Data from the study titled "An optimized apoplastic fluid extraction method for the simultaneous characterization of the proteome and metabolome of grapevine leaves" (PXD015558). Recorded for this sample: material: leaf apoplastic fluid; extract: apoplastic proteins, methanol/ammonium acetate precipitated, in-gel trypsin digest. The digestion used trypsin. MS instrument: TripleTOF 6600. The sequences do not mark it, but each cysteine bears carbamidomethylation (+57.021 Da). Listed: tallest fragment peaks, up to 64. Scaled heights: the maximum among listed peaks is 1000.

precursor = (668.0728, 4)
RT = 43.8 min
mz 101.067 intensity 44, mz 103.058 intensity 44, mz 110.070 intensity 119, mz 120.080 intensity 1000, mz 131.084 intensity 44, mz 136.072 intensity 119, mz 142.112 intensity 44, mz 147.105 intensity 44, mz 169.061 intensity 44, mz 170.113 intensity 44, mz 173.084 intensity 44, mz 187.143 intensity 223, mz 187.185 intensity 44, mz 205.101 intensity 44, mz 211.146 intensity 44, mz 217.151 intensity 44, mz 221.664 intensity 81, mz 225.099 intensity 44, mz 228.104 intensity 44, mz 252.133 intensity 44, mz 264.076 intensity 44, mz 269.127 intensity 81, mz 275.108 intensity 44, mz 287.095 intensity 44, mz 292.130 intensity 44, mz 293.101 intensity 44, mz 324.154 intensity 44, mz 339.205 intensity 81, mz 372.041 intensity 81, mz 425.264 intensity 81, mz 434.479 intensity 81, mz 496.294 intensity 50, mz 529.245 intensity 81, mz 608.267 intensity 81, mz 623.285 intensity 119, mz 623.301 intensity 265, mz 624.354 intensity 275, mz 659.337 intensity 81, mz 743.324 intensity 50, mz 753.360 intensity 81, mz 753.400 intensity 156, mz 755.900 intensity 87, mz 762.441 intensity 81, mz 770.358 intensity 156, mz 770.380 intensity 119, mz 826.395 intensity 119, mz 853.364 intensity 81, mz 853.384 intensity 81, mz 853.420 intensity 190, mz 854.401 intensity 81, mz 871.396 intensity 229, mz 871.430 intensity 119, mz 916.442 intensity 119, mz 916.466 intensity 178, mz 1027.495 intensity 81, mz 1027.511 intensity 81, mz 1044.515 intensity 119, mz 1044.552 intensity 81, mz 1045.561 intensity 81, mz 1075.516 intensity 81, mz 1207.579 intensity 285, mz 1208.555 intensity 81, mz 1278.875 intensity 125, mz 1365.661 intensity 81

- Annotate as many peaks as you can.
  110.070 = Imm-H; 120.080 = Imm-F; 205.101 = internal-GF; 225.099 = b2; 252.133 = internal-PPG; 292.130 = internal-YQ; 425.264 = y3; 496.294 = y4; 529.245 = b10-H2O²⁺; 623.301 = b6; 624.354 = y6; 753.360 = y14-H2O²⁺; 753.400 = y7; 770.358 = b7; 826.395 = y16²⁺; 853.384 = b8-H2O; 854.401 = b8-H2O iso1; 871.396 = b8; 916.466 = y8; 1027.495 = y9-NH3; 1044.515 = y9; 1075.516 = b10; 1207.579 = y10; 1365.661 = y12

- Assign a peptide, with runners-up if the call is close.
  HSFPPGFTFGAASSAYQYEGAAHLR
Match confidence: 99%

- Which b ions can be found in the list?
  b2, b6, b7, b8 and b10.